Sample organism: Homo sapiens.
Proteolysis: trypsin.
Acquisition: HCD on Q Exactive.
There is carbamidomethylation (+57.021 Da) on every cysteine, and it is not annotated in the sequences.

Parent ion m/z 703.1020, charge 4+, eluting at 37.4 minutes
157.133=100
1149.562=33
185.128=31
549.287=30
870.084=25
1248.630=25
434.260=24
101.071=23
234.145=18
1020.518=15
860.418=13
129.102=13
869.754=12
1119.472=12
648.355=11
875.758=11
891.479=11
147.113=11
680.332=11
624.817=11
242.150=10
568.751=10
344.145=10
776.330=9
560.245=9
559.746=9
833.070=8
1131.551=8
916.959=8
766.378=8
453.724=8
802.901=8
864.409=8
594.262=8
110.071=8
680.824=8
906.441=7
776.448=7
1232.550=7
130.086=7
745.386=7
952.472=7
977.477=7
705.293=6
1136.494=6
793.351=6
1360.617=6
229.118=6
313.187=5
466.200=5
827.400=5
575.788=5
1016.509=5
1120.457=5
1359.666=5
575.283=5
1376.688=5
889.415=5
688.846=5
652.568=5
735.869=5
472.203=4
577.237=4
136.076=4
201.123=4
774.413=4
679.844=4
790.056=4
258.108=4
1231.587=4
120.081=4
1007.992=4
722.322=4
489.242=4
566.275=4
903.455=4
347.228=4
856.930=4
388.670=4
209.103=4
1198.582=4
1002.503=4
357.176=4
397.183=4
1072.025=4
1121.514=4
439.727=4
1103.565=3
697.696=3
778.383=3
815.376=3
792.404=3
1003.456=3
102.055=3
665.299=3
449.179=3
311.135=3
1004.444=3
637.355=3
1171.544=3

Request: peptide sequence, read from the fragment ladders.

Taking the precursor at m/z 703.1020 with its charge of 4+, we get a neutral mass of 2808.379 Da.

y series (read from the C-terminus; start 19.018, water plus a proton):
y1 147.113: +128.095 = K
y2 234.145: +87.032 = S
y3 347.228: +113.083 = L/I
y4 434.260: +87.032 = S
y5 549.287: +115.027 = a gap consistent with D
y6 648.355: +99.068 = V
y7 776.448: +128.093 = K
y8 891.479: +115.031 = D
y9 1020.518: +129.039 = E
y10 1149.562: +129.044 = E
y11 1248.630: +99.068 = V
y12 1376.688: +128.058 = Q
Gap between the last y ion and the whole peptide (MH+): 1432.70 = a gap (residues unknown)

The b series is read from the N-terminus and starts from a proton (1.007):
b2 185.128: +184.121 = a gap that fits A + L/I (order open)
b3 313.187: +128.059 = Q
b(n) 778.383: +465.196 = a gap (residues unknown)
b(n) 906.441: +128.058 = Q
b(n) 977.477: +71.036 = A

Joining the ladders at b 977.477 and y 1376.688: 456.23 = a gap (residues unknown)

These steps get as far as [184.121]Q[465.196]QA[456.23]QVEEDKV[115.027]SLSK, leaving the gaps open. L = Leu or Ile.

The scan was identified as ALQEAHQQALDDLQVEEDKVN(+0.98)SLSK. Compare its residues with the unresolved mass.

Gap 184.121 -> AL (184.121)
Gap 465.196 -> EAHQ (465.197)
Gap 456.23 -> LDDL (456.222)
Gap 115.027 -> N(+0.98) (115.027)
Its calculated mass is 2808.378 Da, and the precursor gives 2808.379.

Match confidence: 0.99
Ions assigned:
147.113: y(1)+
234.145: y(2)+
347.228: y(3)+
434.260: y(4)+
549.287: y(5)+
648.355: y(6)+
776.448: y(7)+
891.479: y(8)+
1020.518: y(9)+
1149.562: y(10)+
575.283: y(10)++
1248.630: y(11)+
624.817: y(11)++
1376.688: y(12)+
688.846: y(12)++
745.386: y(13)++
802.901: y(14)++
860.418: y(15)++
916.959: y(16)++
952.472: y(17)++
1016.509: y(18)++
766.378: y(20)+++
790.056: y(21)+++
833.070: y(22)+++
875.758: y(23)+++
185.128: b(2)+
313.187: b(3)+
778.383: b(7)+
906.441: b(8)+
453.724: b(8)++
977.477: b(9)+
489.242: b(9)++
129.102: y(1)-H2O+
130.086: y(1)-NH3+
1002.503: y(9)-H2O+
1131.551: y(10)-H2O+
566.275: y(10)-H2O++
1359.666: y(12)-NH3+
679.844: y(12)-H2O++
680.332: y(12)-NH3++
1007.992: y(18)-NH3++
1072.025: y(19)-NH3++
889.415: b(8)-NH3+
157.133: a(2)+
201.123: SL internal
209.103: AH internal
229.118: LD internal
242.150: LQ internal
258.108: QE internal
344.145: LDD internal
357.176: DLQ internal
466.200: QEAH internal
472.203: DDLQ internal
101.071: Imm-Q
102.055: Imm-E
110.071: Imm-H
575.788: y(10)++ isotope